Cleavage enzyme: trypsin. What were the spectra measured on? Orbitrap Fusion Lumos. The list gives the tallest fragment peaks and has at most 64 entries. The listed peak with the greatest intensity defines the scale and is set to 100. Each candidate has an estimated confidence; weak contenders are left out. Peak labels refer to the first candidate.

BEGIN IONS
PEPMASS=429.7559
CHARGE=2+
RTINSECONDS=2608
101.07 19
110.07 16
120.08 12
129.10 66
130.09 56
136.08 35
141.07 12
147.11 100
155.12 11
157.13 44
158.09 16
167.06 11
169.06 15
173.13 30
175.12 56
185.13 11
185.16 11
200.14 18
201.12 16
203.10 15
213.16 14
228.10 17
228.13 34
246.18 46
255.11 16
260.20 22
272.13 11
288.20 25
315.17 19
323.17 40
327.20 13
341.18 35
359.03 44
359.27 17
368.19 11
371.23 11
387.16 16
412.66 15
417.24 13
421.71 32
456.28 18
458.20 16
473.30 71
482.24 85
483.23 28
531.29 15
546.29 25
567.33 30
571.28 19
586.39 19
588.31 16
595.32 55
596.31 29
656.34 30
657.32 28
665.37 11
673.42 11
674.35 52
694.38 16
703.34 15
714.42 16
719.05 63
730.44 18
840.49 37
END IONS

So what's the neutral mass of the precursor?
In daltons, 857.497, from (m/z − 1.00728) × 2.

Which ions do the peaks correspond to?
y(1)+ +K 147.11, y(2)+ +V 246.18, y(3)+ +L 359.27, y(4)+ +N 473.30, y(5)+ +I 586.39, y(6)+ +S 673.42, y(7)+ +G 730.44, y(1)-H2O+ 129.10, y(1)-NH3+ 130.09, y(4)-NH3+ 456.28, b(2)-NH3+ 169.06, b(3)-H2O+ 255.11, b(4)-H2O+ 368.19, b(5)-H2O+ 482.24, b(5)-NH3+ 483.23, b(6)-H2O+ 595.32, b(6)-NH3+ 596.31, b(7)-H2O+ 694.38, a(1)+ 101.07, a(2)+ 158.09, int(SIN) 315.17, int(NLV) 327.20

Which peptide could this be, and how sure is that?
* QGSINLVK (high, 99%)

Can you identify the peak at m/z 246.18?
Ion: y(2)+. m/z: 246.18. Corresponds to the last 2 residues (VK), charge 1+.

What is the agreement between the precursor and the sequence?
Calculation gives m/z 429.7558, hence an error of +0.2 ppm.